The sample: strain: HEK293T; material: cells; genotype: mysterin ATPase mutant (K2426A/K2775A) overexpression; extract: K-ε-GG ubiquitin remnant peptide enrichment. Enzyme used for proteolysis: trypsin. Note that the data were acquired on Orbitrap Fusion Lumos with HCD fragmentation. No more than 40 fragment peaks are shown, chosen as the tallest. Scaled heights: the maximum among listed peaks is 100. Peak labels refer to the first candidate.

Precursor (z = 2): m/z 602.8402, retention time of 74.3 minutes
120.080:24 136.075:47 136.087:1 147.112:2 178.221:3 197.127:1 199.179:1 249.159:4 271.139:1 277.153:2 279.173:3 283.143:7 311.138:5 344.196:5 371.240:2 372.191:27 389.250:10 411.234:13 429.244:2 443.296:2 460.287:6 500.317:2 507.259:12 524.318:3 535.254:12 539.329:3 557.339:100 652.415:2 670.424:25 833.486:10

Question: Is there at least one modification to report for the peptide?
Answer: Yes. Modification list: cyclisation to pyroglutamate on the N-terminus and a diglycine remnant of ubiquitin on K8.

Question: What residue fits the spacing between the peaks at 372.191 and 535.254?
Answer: That is a gap of 163.063, so it matches tyrosine (Y) (residue mass 163.063).

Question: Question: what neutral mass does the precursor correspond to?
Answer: First m/z − 1.00728, then × 2: 1203.666 Da.

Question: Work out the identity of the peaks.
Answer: y1 147.112 | y2 389.250 | y3 460.287 | y4 557.339 | y4++ 279.173 | y5 670.424 | y6 833.486 | b3 372.191 | b4 535.254 | y2-H2O 371.240 | y4-H2O 539.329 | a2 197.127 | a3 344.196 | a4 507.259 | int YL-CO 249.159 | int YL 277.153 | int FY-CO 283.143 | int FY 311.138 | int PAK(+114.04) 411.234 | int LPAK(+114.04) 524.318 | immonium F 120.080 | immonium Y 136.075

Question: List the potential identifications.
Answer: (-17.03)-QLFYLPAK(+114.04)K - near certain

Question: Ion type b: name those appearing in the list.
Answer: b3 and b4.

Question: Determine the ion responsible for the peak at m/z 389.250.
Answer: It is y2 at m/z 389.250: the last 2 residues (KK), charge 1+.

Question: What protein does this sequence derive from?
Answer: Mortality factor 4-like protein 1 (MORF4L1, Q9UBU8), residues 219 to 227.